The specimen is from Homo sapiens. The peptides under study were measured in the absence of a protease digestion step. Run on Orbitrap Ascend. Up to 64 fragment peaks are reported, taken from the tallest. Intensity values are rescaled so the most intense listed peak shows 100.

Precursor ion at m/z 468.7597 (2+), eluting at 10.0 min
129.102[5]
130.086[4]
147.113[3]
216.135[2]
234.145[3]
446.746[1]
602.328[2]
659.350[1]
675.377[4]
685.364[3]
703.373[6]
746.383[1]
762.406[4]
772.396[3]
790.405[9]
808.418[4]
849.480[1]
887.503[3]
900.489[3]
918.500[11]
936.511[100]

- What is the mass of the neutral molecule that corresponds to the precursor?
  935.505 Da, where the mass equals 2 times (m/z − 1.00728).

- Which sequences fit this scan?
  SSLRASTSK [0.99]

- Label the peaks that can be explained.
  m/z 147.113: y1
m/z 234.145: y2
m/z 849.480: y8
m/z 602.328: b6
m/z 703.373: b7
m/z 790.405: b8
m/z 129.102: y1-18
m/z 130.086: y1-17
m/z 216.135: y2-18
m/z 685.364: b7-18
m/z 772.396: b8-18
m/z 675.377: a7
m/z 762.406: a8
m/z 936.511: p